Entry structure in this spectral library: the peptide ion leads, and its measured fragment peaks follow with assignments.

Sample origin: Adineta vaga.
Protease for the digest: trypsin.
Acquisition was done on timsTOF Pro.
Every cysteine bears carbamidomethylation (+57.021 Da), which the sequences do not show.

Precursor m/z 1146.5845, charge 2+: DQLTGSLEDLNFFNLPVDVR
215.1326 1
244.0927 3 b2
245.1253 1
274.1896 3 y2
331.1965 2
341.1845 6
357.1713 2 b3
389.2120 4 y3
441.2493 4
458.2221 8 b4
485.1736 2
488.2912 3 y4
508.2097 1
511.2635 1
515.2502 3 b5
539.2583 1
553.2603 2
567.2552 2
567.3276 2 y5-H2O
572.3475 4
584.2666 5 b6-H2O
585.3372 56 y5
585.4332 1
592.2943 2
602.2682 4 b6
605.2346 1
615.2992 2
621.3167 2
645.3245 2
658.3320 2
682.3312 2
683.3777 1
694.3580 1
697.3541 4 b7-H2O
698.3328 2 b7-NH3
698.4194 11 y6
715.3593 2 b7
716.3527 2
716.3762 3 y12-NH3++
810.3824 1
812.4616 13 y7
826.4014 3 b8-H2O
844.4072 6 b8
875.4082 4
879.4013 2
890.4258 2
928.4693 3
928.5005 11
928.5085 3
931.4092 2
941.4238 3 b9-H2O
951.5066 2
959.4304 6 b9
959.5311 13 y8
960.4807 2
962.4789 2
972.4874 1
976.4639 2
994.0052 1
1024.5277 2
1025.4895 2
1054.5015 5 b10-H2O
1072.5077 4 b10
1074.5140 2
1080.5608 2 y19-NH3++
1106.6001 8 y9
1112.0377 1
1124.5383 1
1125.7333 1
1137.0308 2
1139.0852 6
1139.5680 2
1141.1847 1
1144.1674 2
1168.5137 3
1186.5747 7 b11
1220.6332 3 y10
1221.6403 3 y10 13C
1269.6105 2
1333.6215 5 b12
1333.7136 5 y11
1371.6355 2
1372.7185 4
1448.7543 4 y12
1558.7745 2
1926.0157 3
1935.9750 4 y17
2049.0750 11 y18
2072.0803 7
2256.1187 6
2274.1372 13
2275.0610 8
2291.0349 42
2291.1458 100
2413.1238 3
3418.6858 2
3434.7029 4
4147.2046 3
4588.4316 7
5000.0005 41
Certainty: firm

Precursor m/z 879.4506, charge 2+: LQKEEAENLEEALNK
374.2421 1 y3
499.2924 2 b4
628.3295 1 b5
689.3154 1
699.3677 1 b6
703.3625 1 y6
760.3582 2
805.3872 1
828.4108 2 b7
862.4301 1
888.4078 5
930.4894 2 y8
987.4781 2
1059.5358 2 y9
1088.5309 2
1130.5643 2 y10
1189.5743 1
1259.6124 1 y11
1318.6454 1
1384.6580 2 b12
1427.6633 1
1445.6959 1
1516.7504 10 y13
1529.7246 2
1546.7422 2
1611.7769 1 b14
1626.7876 2 y14-H2O
1644.8165 2 y14
1708.8995 1
1724.8545 3
1739.8597 9
1757.8933 100 prec
3524.8967 1
5000.0000 26
Certainty: firm

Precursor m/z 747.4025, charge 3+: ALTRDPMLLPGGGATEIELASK
418.2677 1 y4
431.2256 1
526.7891 2
547.3124 1 y5
550.7844 2
570.2557 2
606.3198 3 y13-H2O++
655.3582 1
660.3954 3 y6
671.8663 4 y14++
683.3340 2
714.3636 2
741.3514 1
742.0677 1
753.9283 2
785.3998 13 b7
789.4394 4 y7
797.3983 2
800.4164 2
812.3881 2
822.4036 4
827.4418 2
854.4316 2
870.4505 2
870.4897 3 a8
890.4843 6 y8
897.4318 1
898.4778 3
898.4832 27 b8
919.9159 2
925.4688 2
935.4872 4
961.5281 1 y9
983.5739 3 a9
985.5737 1
995.5181 2 b20-NH3++
996.4924 3
1000.9941 1
1010.9999 5
1011.5651 48 b9
1066.5291 1
1075.5609 2 y11
1113.5898 1
1132.5802 8 y12
1167.5757 1
1212.6305 4
1229.6404 100 y13
1333.5531 2
1423.6879 8
1573.7620 2
1721.7996 1
1739.7531 1
1853.7780 1
2002.9817 3
2056.0974 1 y20
2237.1172 4
2239.0366 2
2240.1582 2
2247.0615 9
2994.7339 3
3741.1411 2
4476.2124 2
5000.0000 7
Certainty: firm